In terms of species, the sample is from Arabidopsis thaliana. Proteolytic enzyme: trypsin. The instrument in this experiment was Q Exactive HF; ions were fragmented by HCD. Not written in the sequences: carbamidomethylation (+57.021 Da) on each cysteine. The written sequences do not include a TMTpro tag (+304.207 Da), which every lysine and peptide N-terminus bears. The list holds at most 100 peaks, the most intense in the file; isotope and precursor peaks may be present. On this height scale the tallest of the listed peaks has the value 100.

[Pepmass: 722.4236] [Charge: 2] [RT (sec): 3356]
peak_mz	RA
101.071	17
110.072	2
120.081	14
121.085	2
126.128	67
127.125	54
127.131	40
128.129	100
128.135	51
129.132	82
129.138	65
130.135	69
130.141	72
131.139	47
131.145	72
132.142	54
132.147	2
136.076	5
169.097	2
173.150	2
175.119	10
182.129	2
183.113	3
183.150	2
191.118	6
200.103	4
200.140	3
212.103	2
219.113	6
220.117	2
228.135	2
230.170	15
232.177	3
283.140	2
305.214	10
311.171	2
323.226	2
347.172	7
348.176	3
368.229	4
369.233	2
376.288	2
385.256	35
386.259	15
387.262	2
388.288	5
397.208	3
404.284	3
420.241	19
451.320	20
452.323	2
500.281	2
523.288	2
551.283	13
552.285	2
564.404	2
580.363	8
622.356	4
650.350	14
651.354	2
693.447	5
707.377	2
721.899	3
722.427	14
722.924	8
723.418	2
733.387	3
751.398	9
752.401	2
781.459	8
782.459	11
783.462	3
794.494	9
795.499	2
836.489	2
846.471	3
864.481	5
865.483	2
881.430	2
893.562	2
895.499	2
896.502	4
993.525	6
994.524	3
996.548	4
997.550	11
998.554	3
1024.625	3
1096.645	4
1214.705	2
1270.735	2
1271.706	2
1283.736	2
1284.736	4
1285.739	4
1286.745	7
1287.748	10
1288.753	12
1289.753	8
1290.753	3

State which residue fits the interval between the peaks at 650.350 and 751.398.
Gap of 101.048 observed, consistent with residue mass 101.048 for threonine (T).

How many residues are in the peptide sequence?
7 residues long.

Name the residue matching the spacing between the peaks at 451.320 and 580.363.
The match is glutamate (E): gap 129.043, residue mass 129.043.

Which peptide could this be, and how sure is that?
DMVTLEK [almost certain]

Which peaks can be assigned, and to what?
reporter ion (126.128) | reporter ion (127.125) | reporter ion (127.131) | reporter ion (128.129) | reporter ion (128.135) | reporter ion (129.132) | reporter ion (129.138) | reporter ion (130.135) | reporter ion (130.141) | reporter ion (131.139) | reporter ion (131.145) | reporter ion (132.142) | reporter ion (132.147) | cleaved tag (305.214) | b(1) (420.241) | y(1) (451.320) | y(1) 13C (452.323) | a(2) (523.288) | b(2) (551.283) | b(2) 13C (552.285) | y(2) (580.363) | a(3) (622.356) | b(3) (650.350) | b(3) 13C (651.354) | y(3) (693.447) | precursor^2+ (722.427) | precursor^2+ 13C (722.924) | b(4)-H2O (733.387) | b(4) (751.398) | b(4) 13C (752.401) | y(4) (794.494) | y(4) 13C (795.499) | a(5) (836.489) | b(5)-H2O (846.471) | b(5) (864.481) | b(5) 13C (865.483) | y(5) (893.562) | b(6) (993.525) | b(6) 13C (994.524)

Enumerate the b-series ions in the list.
b1, b2, b3, b4, b5 and b6.